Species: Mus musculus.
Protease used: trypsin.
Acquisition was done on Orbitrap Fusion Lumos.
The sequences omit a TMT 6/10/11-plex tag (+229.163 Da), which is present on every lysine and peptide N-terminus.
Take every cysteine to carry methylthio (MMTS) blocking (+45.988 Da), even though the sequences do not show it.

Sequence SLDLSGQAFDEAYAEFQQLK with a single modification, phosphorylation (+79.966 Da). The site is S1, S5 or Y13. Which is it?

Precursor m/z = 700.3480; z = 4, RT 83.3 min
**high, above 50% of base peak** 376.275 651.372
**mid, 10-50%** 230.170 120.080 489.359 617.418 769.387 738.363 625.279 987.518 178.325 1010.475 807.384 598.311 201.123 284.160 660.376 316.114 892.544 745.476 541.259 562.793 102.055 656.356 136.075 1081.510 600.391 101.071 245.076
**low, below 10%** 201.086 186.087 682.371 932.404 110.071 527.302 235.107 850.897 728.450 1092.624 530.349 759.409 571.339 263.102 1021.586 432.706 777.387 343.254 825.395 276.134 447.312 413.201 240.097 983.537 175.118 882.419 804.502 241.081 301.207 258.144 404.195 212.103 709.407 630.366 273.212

With the modification on S1 there is a fit to b3 at 625.279 and b4 at 738.363; with it on S5 there is not. For b3 at 625.279, b4 at 738.363 and b7 at 1010.475, S1 gives a match and placement on Y13 gives none. The site is S1, and the peptide is written S[Phospho]LDLSGQAFDEAYAEFQQLK.

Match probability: 0.98
Labelled peaks:
ion	m/z
y1	376.275
cleaved tag	230.170
imm. F	120.080
y2	489.359
y3	617.418
b4	738.363
b3	625.279
b7	1010.475
b5-H2O	807.384
internal-LS	201.123
internal-DEA	316.114
y5	892.544
y4	745.476
imm. E	102.055
imm. Y	136.075
b8	1081.510
y3-NH3	600.391
imm. Q	101.071
internal-DE	245.076
internal-EA	201.086
internal-GQ	186.087
b3-H3PO4	527.302
internal-AY	235.107
y4-NH3	728.450
y7	1092.624
internal-FD	263.102
y6	1021.586
y11-NH3 2+	777.387
b5	825.395
internal-FQ	276.134
b8-H3PO4	983.537
b6	882.419
internal-LSG	258.144
internal-FQQ	404.195